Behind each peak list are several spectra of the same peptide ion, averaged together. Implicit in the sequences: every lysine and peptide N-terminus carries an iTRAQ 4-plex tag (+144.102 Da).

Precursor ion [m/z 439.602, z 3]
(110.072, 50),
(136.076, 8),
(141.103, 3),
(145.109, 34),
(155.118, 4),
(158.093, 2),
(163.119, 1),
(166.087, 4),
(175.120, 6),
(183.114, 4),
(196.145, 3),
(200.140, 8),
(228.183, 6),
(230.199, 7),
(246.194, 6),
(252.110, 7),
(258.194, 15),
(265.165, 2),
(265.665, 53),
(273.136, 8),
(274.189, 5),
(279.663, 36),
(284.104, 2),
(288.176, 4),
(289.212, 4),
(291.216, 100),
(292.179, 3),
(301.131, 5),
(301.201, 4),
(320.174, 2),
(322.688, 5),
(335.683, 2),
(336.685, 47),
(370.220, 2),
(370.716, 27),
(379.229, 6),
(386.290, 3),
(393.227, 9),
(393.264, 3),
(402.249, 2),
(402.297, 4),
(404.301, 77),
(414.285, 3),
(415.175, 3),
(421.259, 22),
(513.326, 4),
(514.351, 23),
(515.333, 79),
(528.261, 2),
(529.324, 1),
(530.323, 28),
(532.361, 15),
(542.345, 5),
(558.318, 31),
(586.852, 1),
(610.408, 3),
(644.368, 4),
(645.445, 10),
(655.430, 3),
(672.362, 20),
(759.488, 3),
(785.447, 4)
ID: LYHNIQLK
Assignment confidence: 99%
Alternative assignments: nothing close
Modifications: only the fixed ones | Formula: C56[13C]6H101N15[15N]2O14 | Calculated mass: 1315.7856 Da | Share of listed intensity explained: 74%
Fragment ions: 110.07 immonium H; 136.08 immonium Y; 145.11 tag ion; 230.20 a1+; 252.11 int(HN); 258.19 b1+; 273.14 int(YH-CO); 274.19 y1-NH3+; 279.66 b3++; 291.22 y1+; 301.13 int(YH); 336.69 b4++; 386.29 y2-H2O+; 393.23 b5++; 393.26 a2+; 404.30 y2+; 415.18 int(YHN); 421.26 b2+; 514.35 y3-H2O+; 515.33 y3-NH3+; 528.26 int(YHNI); 532.36 y3+; 558.32 b3+; 644.37 a4+; 645.45 y4+; 672.36 b4+; 759.49 y5+; 785.45 b5+

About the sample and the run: Species: Plasmodium falciparum. The fragments were produced by HCD.